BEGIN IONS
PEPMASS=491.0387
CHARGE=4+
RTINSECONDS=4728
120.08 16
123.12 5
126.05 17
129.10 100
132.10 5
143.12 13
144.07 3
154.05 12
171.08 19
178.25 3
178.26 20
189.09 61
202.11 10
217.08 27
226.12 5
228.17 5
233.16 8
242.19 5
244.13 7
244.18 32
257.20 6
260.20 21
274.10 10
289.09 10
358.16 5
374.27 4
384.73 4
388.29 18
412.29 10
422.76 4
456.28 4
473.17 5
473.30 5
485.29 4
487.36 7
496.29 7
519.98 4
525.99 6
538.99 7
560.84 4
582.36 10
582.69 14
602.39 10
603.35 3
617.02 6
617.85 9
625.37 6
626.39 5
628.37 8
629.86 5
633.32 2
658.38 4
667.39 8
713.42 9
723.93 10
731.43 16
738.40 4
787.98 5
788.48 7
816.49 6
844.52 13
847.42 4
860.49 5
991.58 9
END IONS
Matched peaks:
132.10 → y1 +L
260.20 → y2 +K
388.29 → y3 +K
487.36 → y4 +V
244.18 → y4²⁺
602.39 → y5 +D
731.43 → y6 +E
844.52 → y7 +L
422.76 → y7²⁺
991.58 → y8 +F
496.29 → y8²⁺
617.85 → y10²⁺ +DK
667.39 → y11²⁺ +V
723.93 → y12²⁺ +L
787.98 → y13²⁺ +K
582.36 → y15³⁺ +GL
625.37 → y16³⁺ +E
217.08 → b2 +SE
274.10 → b3 +G
628.37 → b6 +LKL
242.19 → y2-H2O
713.42 → y6-H2O
658.38 → y11-H2O²⁺
189.09 → a2
228.17 → int. VK
244.13 → int. DK
257.20 → int. KK
358.16 → int. LED
412.29 → int. GLKL
456.28 → int. KLVD
120.08 → imm. F
582.69 → y15³⁺ isotope
788.48 → y13²⁺ isotope
Candidate: SEGLKLVDKFLEDVKKL (0.99)
Modifications: none; Elemental formula: C90H153N21O27; Calculated mass: 1960.1245 Da; Share of listed intensity explained: 56%; Source protein: Alpha-1-antitrypsin (SERPINA1, P01009); Protein positions: 145-161; Organism: Homo sapiens; Neutral mass: 1960.126 Da

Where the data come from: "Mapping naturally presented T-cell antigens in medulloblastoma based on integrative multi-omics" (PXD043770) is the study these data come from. Origin (species): Homo sapiens. Recorded for this sample: material: brain tumor tissue; clinical group: medulloblastoma; extract: HLA class II immunoprecipitation (Tü39 and L243). Digestion protocol: none (no protease). Mass spectrometer: Orbitrap Fusion Lumos. Fragmentation method: HCD.